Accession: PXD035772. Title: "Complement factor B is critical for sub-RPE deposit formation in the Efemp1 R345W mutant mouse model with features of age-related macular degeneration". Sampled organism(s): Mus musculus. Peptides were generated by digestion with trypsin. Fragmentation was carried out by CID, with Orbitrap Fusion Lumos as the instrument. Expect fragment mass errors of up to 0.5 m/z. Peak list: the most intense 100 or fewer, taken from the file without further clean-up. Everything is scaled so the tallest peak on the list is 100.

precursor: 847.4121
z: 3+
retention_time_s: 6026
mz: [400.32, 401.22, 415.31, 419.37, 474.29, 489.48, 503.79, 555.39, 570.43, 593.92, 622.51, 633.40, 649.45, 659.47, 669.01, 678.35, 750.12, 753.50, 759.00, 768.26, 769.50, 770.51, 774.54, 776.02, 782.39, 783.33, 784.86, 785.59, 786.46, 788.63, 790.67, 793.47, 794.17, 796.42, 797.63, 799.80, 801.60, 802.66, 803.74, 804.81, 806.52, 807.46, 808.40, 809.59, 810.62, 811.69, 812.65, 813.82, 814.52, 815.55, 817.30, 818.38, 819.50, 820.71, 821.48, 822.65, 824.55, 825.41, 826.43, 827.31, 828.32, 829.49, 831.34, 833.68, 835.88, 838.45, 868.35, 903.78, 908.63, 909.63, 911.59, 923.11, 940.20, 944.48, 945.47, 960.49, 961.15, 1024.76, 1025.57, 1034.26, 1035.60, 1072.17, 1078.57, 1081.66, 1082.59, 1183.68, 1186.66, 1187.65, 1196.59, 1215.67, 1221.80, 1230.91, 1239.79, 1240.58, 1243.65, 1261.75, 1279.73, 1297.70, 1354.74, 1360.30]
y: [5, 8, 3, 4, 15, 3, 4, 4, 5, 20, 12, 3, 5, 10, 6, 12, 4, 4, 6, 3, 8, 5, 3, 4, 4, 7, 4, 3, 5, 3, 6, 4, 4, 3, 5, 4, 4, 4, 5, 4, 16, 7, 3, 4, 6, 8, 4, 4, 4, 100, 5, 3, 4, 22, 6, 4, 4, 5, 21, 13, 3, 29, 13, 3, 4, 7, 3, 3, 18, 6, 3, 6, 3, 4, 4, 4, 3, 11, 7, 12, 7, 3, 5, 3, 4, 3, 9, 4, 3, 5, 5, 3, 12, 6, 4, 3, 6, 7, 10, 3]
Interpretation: [+229.1629]-GNPGPTGTIGDTGPP[+15.9949]GLQGM[+15.9949]P[+15.9949]GER
Estimated probability: 0.65
Alternatives: other, 0.35
Peak labels: 815.55 is y16²⁺, 593.92 is y11²⁺, 806.52 is y7 or y16-H2O²⁺, 474.29 is y4, 678.35 is y6, 622.51 is y12²⁺, 1034.26 is b20²⁺, 1024.76 is b9, 1354.74 is b13, 1186.66 is y11, 401.22 is b2, 1025.57 is b9 M+1, 1297.70 is b12, 793.47 is b7-NH3, 1187.65 is y11 M+1, 753.50 is b6, 555.39 is b4, 1243.65 is y12, 1196.59 is b11, 911.59 is b8, 1081.66 is b10